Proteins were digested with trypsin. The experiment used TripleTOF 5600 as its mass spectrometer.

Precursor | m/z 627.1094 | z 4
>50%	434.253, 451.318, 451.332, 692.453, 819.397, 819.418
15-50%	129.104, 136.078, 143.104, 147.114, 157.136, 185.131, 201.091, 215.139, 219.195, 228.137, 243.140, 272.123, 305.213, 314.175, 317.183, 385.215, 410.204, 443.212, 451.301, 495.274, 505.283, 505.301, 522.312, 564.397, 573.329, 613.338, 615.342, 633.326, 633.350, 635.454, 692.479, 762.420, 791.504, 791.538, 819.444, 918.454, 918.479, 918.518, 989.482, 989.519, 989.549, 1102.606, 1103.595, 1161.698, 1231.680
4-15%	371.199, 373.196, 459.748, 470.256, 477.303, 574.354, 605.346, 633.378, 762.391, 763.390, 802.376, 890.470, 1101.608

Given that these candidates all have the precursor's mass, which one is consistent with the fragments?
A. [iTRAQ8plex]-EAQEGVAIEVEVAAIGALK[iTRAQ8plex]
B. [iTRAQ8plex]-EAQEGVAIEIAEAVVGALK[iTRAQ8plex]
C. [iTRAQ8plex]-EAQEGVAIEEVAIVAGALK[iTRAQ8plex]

Answer: B, [iTRAQ8plex]-EAQEGVAIEIAEAVVGALK[iTRAQ8plex]. b and y ions that find a matching peak: 11 for A, 13 for B and 11 for C.

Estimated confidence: 99%
Fragment assignments: 272.123 (int AEA) | 305.213 (whole tag) | 434.253 (b1) | 443.212 (int EIAE) | 451.318 (y1) | 477.303 (a2) | 505.301 (b2) | 564.397 (y2) | 605.346 (a3) | 615.342 (b3-H2O) | 633.350 (b3) | 692.453 (y4) | 762.391 (b4) | 791.538 (y5) | 802.376 (b5-NH3) | 819.418 (b5) | 918.479 (b6) | 989.519 (b7) | 1102.606 (b8) | 1161.698 (y9)